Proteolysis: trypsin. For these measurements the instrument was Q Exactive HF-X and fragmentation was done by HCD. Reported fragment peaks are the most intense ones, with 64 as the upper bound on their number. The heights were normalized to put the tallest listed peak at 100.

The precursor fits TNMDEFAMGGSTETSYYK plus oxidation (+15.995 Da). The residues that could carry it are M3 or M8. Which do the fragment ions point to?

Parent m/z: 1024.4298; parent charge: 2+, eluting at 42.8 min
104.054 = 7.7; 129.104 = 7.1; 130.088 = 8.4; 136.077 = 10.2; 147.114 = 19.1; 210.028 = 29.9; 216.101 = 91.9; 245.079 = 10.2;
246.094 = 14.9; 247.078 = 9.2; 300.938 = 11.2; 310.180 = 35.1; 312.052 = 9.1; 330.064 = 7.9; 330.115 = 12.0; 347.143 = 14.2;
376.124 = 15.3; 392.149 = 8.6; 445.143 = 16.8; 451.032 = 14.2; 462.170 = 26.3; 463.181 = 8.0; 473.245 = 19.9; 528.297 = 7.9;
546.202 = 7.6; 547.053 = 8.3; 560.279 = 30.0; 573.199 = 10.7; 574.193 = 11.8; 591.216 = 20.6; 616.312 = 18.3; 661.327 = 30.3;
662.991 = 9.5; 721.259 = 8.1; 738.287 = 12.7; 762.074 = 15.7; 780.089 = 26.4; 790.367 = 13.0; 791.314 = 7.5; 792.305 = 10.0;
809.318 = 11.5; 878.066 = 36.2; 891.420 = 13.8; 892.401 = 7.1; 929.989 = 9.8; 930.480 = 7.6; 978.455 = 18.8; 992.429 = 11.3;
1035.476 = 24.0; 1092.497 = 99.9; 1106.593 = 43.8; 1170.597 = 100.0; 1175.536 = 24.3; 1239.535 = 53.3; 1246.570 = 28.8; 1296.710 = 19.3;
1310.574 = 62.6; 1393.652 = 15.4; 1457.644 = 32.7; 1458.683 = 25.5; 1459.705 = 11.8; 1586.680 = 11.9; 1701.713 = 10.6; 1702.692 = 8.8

Checked against y11 at 1239.535, y12 at 1310.574 and y13 at 1457.644: M8 fits, no fit for M3. The residue carrying it is M8: TNMDEFAM(ox)GGSTETSYYK.

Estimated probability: 99%
Labelled peaks: {"147.114": "y1", "310.180": "y2", "473.245": "y3", "560.279": "y4", "661.327": "y5", "790.367": "y6", "891.420": "y7", "978.455": "y8", "1035.476": "y9", "1092.497": "y10", "1239.535": "y11", "1310.574": "y12", "1457.644": "y13", "1586.680": "y14", "1701.713": "y15", "216.101": "b2", "347.143": "b3", "462.170": "b4", "591.216": "b5", "738.287": "b6", "809.318": "b7", "129.104": "y1-H2O", "130.088": "y1-NH3", "1175.536": "y11-CH4SO", "1246.570": "y12-CH4SO", "1393.652": "y13-CH4SO", "330.115": "b3-NH3", "445.143": "b4-NH3", "573.199": "b5-H2O", "574.193": "b5-NH3", "721.259": "b6-NH3", "791.314": "b7-H2O", "992.429": "precursor-CH4SO++", "245.079": "int. DE", "246.094": "int. NM", "247.078": "int. MD", "376.124": "int. MDE", "392.149": "int. DEF", "104.054": "M immonium", "136.077": "Y immonium"}